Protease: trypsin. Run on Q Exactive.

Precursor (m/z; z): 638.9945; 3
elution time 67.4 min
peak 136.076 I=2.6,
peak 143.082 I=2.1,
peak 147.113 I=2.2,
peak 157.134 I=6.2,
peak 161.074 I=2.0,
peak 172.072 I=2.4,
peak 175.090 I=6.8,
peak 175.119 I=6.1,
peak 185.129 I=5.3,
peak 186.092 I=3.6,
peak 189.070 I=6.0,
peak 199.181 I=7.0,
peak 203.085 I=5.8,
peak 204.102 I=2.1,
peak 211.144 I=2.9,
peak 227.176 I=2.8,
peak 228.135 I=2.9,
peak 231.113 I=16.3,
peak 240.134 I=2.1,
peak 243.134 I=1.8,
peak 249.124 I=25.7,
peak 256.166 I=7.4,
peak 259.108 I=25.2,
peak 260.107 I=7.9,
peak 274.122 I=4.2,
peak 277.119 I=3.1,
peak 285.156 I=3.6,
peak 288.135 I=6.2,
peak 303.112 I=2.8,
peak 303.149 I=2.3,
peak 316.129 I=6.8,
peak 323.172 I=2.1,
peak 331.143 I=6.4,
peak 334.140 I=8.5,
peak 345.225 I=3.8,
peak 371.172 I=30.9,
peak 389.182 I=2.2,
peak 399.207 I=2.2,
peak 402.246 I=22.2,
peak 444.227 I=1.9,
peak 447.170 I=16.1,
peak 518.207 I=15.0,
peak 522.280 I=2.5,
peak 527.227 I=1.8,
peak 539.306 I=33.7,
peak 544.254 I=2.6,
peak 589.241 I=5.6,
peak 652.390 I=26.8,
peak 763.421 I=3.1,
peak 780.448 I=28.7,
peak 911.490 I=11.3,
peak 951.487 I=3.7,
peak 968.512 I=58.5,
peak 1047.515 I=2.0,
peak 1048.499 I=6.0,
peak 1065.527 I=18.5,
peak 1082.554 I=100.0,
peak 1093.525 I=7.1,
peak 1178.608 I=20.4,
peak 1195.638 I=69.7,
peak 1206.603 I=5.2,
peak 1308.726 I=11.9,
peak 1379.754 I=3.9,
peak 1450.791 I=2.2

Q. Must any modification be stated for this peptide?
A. Nope.

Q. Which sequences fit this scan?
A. {"EFGMAAIINGMQLHGGLR": 0.99}

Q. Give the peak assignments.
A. 175.119 -> y1 +R | 345.225 -> y3 +GL | 402.246 -> y4 +G | 539.306 -> y5 +H | 652.390 -> y6 +L | 780.448 -> y7 +Q | 911.490 -> y8 +M | 968.512 -> y9 +G | 1082.554 -> y10 +N | 1195.638 -> y11 +I | 1308.726 -> y12 +I | 1379.754 -> y13 +A | 1450.791 -> y14 +A | 277.119 -> b2 +EF | 334.140 -> b3 +G | 522.280 -> y5-NH3 | 763.421 -> y7-NH3 | 951.487 -> y9-NH3 | 1065.527 -> y10-NH3 | 1178.608 -> y11-NH3 | 259.108 -> b2-H2O | 316.129 -> b3-H2O | 447.170 -> b4-H2O | 518.207 -> b5-H2O | 589.241 -> b6-H2O | 249.124 -> a2 | 143.082 -> AA internal | 157.134 -> AI-CO internal | 161.074 -> GM-CO internal | 172.072 -> NG internal | 175.090 -> MA-CO internal | 185.129 -> AI internal | 189.070 -> GM internal | 199.181 -> II-CO internal | 203.085 -> MA internal | 227.176 -> II internal | 228.135 -> IN internal | 256.166 -> AAI internal | 260.107 -> MQ internal | 274.122 -> MAA internal | 285.156 -> ING internal | 303.112 -> NGM internal | 331.143 -> GMAA internal

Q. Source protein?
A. Transketolase (tkt, A0A0B7GWP7, Treponema phagedenis), residues 412 to 429.

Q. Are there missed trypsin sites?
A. No.

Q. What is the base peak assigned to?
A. Ion y10 is the peak at m/z 1082.554: the last 10 residues (NGMQLHGGLR), charge 1+.

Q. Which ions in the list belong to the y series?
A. y1, y3, y4, y5, y6, y7, y8, y9, y10, y11, y12, y13 and y14.